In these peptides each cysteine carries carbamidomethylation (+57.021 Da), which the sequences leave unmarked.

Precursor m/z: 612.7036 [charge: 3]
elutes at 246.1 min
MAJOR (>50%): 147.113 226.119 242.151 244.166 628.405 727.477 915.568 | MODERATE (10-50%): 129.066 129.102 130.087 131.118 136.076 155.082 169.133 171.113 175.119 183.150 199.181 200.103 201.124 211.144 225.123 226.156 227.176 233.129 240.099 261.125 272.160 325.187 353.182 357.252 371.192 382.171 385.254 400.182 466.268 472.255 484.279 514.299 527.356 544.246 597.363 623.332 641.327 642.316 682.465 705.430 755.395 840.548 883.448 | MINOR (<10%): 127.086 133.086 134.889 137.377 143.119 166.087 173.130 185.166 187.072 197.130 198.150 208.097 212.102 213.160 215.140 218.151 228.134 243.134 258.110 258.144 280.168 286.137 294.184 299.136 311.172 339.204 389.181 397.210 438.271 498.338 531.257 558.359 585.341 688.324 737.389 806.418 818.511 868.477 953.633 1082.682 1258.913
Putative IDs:
1. IQPSNTLELLVTGLLPK, probability 99%
Elemental formula: C84H146N20O25 | Theoretical neutral mass: 1835.0768 Da | Protein's organism: Homo sapiens
Fragment matches: {"y1-H2O+": 129.102, "y1-NH3+": 130.087, "y1+": 147.113, "b2-NH3+": 225.123, "y2-H2O+": 226.156, "b2+": 242.151, "y2+": 244.166, "int. VTG": 258.144, "int. TGL": 272.160, "int. PSN": 299.136, "b3+": 339.204, "y3+": 357.252, "int. PSNT": 400.182, "y5+": 527.356, "y6+": 628.405, "b6+": 641.327, "y7+": 727.477, "b7-NH3+": 737.389, "b8+": 883.448, "y9+": 953.633, "y10+": 1082.682}

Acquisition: The origin of the sample is Homo sapiens. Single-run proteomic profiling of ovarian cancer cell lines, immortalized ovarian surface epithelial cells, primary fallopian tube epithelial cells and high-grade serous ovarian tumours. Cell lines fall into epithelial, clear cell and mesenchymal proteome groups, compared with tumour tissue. Recorded for this sample: material: cell line; strain: CAOV3. Cleaved with trypsin. Fragmentation was carried out by HCD.